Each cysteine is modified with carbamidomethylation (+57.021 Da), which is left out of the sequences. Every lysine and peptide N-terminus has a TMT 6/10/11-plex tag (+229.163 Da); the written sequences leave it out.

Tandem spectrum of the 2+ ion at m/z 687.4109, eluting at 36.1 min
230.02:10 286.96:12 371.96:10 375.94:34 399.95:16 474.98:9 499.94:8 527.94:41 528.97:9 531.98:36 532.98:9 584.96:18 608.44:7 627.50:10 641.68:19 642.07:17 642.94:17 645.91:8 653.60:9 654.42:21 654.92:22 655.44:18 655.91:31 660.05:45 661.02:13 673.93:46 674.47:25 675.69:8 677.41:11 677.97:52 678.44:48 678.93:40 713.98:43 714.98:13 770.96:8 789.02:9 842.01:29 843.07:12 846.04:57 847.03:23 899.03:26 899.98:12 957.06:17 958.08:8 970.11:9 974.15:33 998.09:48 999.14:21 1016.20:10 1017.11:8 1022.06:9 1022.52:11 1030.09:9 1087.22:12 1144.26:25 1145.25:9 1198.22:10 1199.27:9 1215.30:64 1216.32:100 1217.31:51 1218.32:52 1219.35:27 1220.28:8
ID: GLQGEQGVK
ID confidence: confident
Precursor error: -0.6 ppm
Intensity explained: 46%
Bonds covered: 8 of 8
Source protein: Collagen alpha-5(IV) chain (COL4A5, P29400)
Residues: 466-474
Taxon: Homo sapiens
Matched peaks:
  846.04 y6
  677.97 parent-H2O²⁺
  998.09 b8
  660.05 y4
  713.98 b5
  527.94 b3
  531.98 y3
  375.94 y1
  974.15 y7
  842.01 b6
  899.03 b7
  847.03 y6 13C
  999.14 b8 13C
  584.96 b4
  642.07 y4-H2O
  399.95 b2
  714.98 b5 13C
  661.02 y4 13C
  899.98 b7 13C
  286.96 b1
  1087.22 y8
  843.07 b6 13C
  371.96 a2
  528.97 b3 13C
  474.98 y2
  532.98 y3 13C
  789.02 y5
  499.94 a3

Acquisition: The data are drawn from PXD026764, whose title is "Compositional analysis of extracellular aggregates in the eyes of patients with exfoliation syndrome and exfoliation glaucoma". Organism: Homo sapiens. Capsules decellularized, lysed in SDS, S-trap trypsin digestion, TMT 11-plex labeling, pH 9 reversed-phase step elution by ACN percentage, then low-pH C18 nanoLC on Orbitrap Fusion with MS3 reporter detection. Protease: trypsin. Recorded with CID fragmentation (instrument: Orbitrap Fusion). The fragment scans are low resolution (about ±0.5 m/z).